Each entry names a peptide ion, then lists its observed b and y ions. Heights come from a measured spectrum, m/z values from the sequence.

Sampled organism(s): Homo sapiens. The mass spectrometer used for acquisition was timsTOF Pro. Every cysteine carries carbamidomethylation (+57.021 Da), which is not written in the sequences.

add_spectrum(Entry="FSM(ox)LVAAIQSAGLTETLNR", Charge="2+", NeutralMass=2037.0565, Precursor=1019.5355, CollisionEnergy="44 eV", m_z=[382.1431, 495.2272, 594.2956, 665.3327, 733.3839, 736.3698, 849.4539, 903.4894, 974.5266, 977.5125, 1061.5586, 1189.6172, 1192.6030, 1302.7012, 1543.8439], y=[43, 43, 17, 46, 35, 100, 62, 37, 75, 34, 67, 80, 43, 15, 14], ann=["b3", "b4", "b5", "b6", "y6", "b7", "b8", "y8", "y9", "b9", "y10", "y11", "b12", "y12", "y15"])

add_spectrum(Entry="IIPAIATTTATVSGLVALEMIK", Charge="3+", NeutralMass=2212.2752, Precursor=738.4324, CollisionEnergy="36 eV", m_z=[520.2800, 704.4011, 803.4695, 916.5536, 973.5751, 994.0609, 1054.6143, 1060.6071, 1159.6755, 1260.7231], y=[100, 51, 85, 91, 73, 83, 50, 29, 43, 26], ann=["y4", "y6", "y7", "y8", "y9", "y20++", "b11", "y10", "y11", "y12"])

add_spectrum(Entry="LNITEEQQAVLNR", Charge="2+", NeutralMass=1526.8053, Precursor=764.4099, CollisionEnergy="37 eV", m_z=[289.1619, 341.2183, 402.2459, 442.2660, 501.3144, 572.3515, 700.3512, 700.4100, 828.4686, 956.4683, 957.5112, 1027.5055, 1086.5538, 1187.6014, 1239.6580, 1300.6855], y=[31, 51, 49, 51, 100, 60, 52, 47, 11, 27, 71, 35, 29, 24, 30, 47], ann=["y2", "b3", "y3", "b4", "y4", "y5", "b6", "y6", "y7", "b8", "y8", "b9", "y9", "y10", "b11", "y11"])

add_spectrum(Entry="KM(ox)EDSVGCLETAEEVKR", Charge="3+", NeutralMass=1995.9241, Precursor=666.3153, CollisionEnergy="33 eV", m_z=[366.2060, 402.2823, 462.1835, 518.7255, 520.2072, 531.3250, 537.7931, 583.2468, 607.2392, 617.8085, 633.7707, 660.3675, 706.3076, 731.4046, 739.3694, 763.3291, 832.4523, 861.4042, 923.3597, 961.4949, 1036.4438, 1074.5790, 1234.6096], y=[44, 19, 60, 66, 56, 77, 40, 49, 59, 57, 61, 68, 46, 100, 35, 31, 95, 42, 40, 70, 28, 43, 58], ann=["y6++", "y3", "b8++", "b9++", "b4", "y4", "y9++", "b10++", "b5", "y10++", "b11++", "y5", "b6", "y6", "y13++", "b7", "y7", "y15++", "b8", "y8", "b9", "y9", "y10"])

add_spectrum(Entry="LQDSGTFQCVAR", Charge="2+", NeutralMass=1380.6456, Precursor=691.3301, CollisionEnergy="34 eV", m_z=[242.1499, 357.1768, 444.2089, 505.2551, 602.2780, 633.3137, 780.3821, 877.4050, 881.4298, 938.4513, 1025.4833, 1136.5040, 1140.5103], y=[67, 64, 61, 39, 26, 57, 42, 52, 42, 49, 46, 12, 100], ann=["b2", "b3", "b4", "y4", "b6", "y5", "y6", "b8", "y7", "y8", "y9", "b10", "y10"])

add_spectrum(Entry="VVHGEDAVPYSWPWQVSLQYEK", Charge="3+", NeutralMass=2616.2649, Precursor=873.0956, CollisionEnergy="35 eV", m_z=[284.1423, 567.2773, 637.2940, 639.3299, 680.3614, 708.3311, 719.3435, 732.3695, 767.3934, 807.3995, 866.4618, 905.9436, 925.9467, 994.5204, 1067.5156, 1141.5419, 1154.5476, 1171.5657, 1180.5997, 1277.6525, 1340.6270], y=[61, 40, 15, 98, 24, 53, 71, 82, 75, 63, 47, 85, 97, 44, 71, 100, 69, 50, 55, 37, 14], ann=["y4++", "y4", "b6", "y10++", "y5", "b7", "b13++", "y11++", "y6", "b8", "y7", "y14++", "b16++", "y8", "b10", "y19++", "b11", "b20++", "y9", "y10", "b12"])

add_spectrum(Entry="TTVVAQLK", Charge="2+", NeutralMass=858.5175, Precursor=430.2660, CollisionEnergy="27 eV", m_z=[260.1969, 388.2554, 459.2926, 472.2766, 558.3610, 657.4294, 713.4192, 758.4771], y=[19, 53, 48, 36, 100, 55, 31, 61], ann=["y2", "y3", "y4", "b5", "y5", "y6", "b7", "y7"])